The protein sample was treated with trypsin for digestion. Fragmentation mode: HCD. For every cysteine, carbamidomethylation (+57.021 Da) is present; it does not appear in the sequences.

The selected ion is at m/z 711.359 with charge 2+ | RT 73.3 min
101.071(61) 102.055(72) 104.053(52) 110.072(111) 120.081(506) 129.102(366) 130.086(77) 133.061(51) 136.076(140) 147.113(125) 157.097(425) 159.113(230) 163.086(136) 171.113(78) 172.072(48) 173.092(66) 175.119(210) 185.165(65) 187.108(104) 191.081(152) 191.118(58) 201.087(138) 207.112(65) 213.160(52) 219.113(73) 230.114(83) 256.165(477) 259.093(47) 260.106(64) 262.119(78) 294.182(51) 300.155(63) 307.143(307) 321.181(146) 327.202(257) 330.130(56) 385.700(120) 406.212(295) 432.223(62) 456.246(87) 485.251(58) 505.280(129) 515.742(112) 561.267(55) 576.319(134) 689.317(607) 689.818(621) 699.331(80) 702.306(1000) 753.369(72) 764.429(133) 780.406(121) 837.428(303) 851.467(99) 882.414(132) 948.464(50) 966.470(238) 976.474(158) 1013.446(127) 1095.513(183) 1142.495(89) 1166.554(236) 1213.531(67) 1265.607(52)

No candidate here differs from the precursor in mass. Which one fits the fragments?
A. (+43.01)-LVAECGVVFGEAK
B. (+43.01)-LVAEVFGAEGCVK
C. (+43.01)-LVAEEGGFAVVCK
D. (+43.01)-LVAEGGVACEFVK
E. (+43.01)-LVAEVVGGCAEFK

The answer is (+43.01)-LVAEEGGFAVVCK, option C. Totals of matched b and y ions: 9 for A, 10 for B, 16 for C, 10 for D and 10 for E.

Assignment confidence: very strong, 99%
Fragment assignments: 147.113 y1, 307.143 y2, 406.212 y3, 505.280 y4, 576.319 y5, 780.406 y7, 837.428 y8, 966.470 y9, 1095.513 y10, 1166.554 y11, 1265.607 y12, 157.097 b1, 256.165 b2, 327.202 b3, 456.246 b4, 699.331 b7, 130.086 y1-NH3, 948.464 y9-H2O, 129.102 a1, 171.113 int. VA, 173.092 int. AE-CO, 191.118 int. FA-CO, 201.087 int. AE, 219.113 int. FA, 259.093 int. EE, 260.106 int. VC, 262.119 int. GGF, 300.155 int. VAE, 330.130 int. AEE, 102.055 imm E, 120.081 imm F